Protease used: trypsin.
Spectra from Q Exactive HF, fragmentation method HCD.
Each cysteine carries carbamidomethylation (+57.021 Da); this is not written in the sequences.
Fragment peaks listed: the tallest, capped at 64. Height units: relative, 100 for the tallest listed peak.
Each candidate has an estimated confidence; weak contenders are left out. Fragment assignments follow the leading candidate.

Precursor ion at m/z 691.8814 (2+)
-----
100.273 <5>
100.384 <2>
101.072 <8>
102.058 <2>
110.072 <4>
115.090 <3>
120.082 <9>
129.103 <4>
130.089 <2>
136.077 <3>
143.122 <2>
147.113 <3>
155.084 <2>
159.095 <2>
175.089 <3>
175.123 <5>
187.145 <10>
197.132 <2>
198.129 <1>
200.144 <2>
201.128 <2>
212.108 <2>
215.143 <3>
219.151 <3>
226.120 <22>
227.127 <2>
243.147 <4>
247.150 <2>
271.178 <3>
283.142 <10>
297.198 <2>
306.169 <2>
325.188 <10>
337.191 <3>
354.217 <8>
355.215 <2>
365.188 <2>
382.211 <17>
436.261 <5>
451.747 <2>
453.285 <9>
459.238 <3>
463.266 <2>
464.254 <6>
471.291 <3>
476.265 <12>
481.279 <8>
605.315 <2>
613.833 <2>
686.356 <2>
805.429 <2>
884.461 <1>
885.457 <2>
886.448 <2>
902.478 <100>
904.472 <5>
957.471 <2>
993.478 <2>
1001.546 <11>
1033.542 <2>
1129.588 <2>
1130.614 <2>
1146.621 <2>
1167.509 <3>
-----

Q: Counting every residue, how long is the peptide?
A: 13 residues in total.

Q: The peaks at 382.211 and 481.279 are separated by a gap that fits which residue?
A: With a residue mass of 99.068, valine (V) matches the gap of 99.068.

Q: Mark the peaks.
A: 175.123 = y(1)+, 476.265 = y(4)+, 605.315 = y(5)+, 805.429 = y(7)+, 902.478 = y(8)+, 451.747 = y(8)++, 1001.546 = y(9)+, 613.833 = y(11)++, 382.211 = b(4)+, 481.279 = b(5)+, 459.238 = y(4)-NH3+, 884.461 = y(8)-H2O+, 885.457 = y(8)-NH3+, 365.188 = b(4)-NH3+, 463.266 = b(5)-H2O+, 464.254 = b(5)-NH3+, 129.103 = a(2)+, 354.217 = a(4)+, 453.285 = a(5)+, 155.084 = internal GP, 226.120 = internal PQ, 283.142 = internal GPQ, 325.188 = internal PQV, 101.072 = imm. Q, 120.082 = imm. F

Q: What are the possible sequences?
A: VGPQVPLSEPGFR [confident]

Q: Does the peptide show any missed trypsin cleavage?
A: No site was missed.

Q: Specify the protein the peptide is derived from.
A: Epidermal growth factor receptor kinase substrate 8-like protein 2 (EPS8L2, Q9H6S3), residues 224 to 236.

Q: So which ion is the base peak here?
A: It is y(8)+ at m/z 902.478: the last 8 residues (PLSEPGFR), charge 1+.

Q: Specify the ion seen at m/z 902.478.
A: That's y(8)+ at m/z 902.478, in other words the last 8 residues (PLSEPGFR), charge 1+.